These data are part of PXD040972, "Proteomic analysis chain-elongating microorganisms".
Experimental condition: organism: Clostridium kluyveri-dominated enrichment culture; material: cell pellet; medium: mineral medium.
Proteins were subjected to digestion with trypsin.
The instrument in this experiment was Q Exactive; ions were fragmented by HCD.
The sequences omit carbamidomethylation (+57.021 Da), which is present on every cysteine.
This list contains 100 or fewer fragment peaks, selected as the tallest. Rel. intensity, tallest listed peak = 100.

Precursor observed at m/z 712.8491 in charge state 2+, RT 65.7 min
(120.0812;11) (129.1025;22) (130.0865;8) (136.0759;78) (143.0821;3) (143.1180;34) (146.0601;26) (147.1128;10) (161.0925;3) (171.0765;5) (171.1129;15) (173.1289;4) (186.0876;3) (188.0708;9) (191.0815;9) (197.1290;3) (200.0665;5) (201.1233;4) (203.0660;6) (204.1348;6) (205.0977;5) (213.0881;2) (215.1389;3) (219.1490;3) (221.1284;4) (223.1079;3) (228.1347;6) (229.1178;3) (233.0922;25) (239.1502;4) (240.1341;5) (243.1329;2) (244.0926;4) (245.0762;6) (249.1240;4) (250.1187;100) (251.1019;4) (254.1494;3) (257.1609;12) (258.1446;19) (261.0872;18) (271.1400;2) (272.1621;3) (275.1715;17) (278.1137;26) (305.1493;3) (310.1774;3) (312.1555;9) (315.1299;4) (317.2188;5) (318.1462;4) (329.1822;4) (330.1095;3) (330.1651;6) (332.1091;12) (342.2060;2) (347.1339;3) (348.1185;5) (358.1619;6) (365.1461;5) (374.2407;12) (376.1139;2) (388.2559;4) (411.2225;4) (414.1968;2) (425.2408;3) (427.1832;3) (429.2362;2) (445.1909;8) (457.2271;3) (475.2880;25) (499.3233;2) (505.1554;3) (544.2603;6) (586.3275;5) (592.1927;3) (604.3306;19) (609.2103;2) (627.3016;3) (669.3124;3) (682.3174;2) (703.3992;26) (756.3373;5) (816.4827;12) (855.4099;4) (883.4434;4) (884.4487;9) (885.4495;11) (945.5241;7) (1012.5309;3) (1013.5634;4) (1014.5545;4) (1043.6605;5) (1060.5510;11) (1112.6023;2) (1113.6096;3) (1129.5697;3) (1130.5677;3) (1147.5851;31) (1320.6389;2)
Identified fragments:
y1 147.1128
y2 275.1715
y3 374.2407
y4 475.2880
y5 604.3306
y6 703.3992
y7 816.4827
y8 945.5241
y9 1060.5510
y10 1147.5851
b2 278.1137
b3 365.1461
b5 609.2103
y1-H2O 129.1025
y1-NH3 130.0865
y2-H2O 257.1609
y2-NH3 258.1446
y10-H2O 1129.5697
y10-NH3 1130.5677
b2-NH3 261.0872
b3-H2O 347.1339
b3-NH3 348.1185
b5-NH3 592.1927
a2 250.1187
internal TV-CO 173.1289
internal TV 201.1233
internal SD 203.0660
internal EI-CO 215.1389
internal YS-CO 223.1079
internal VQ 228.1347
internal VE 229.1178
internal YS-H2O 233.0922
internal EI 243.1329
internal DE 245.0762
internal YS 251.1019
internal VET-H2O 312.1555
internal TVQ 329.1822
internal VET 330.1651
internal SDE 332.1091
internal DEI 358.1619
internal VETV 429.2362
internal SDEI 445.1909
internal DEIV 457.2271
immonium Y 136.0759
Assignment: NYSDEIVETVQK
Probability correct: 0.99
Other possibilities: -
Modified residues: none; Formula: C61H97N15O24; Theoretical neutral mass: 1423.6831 Da; Error: +0.4 ppm; Explained intensity: 67%; Bond coverage: 10 of 11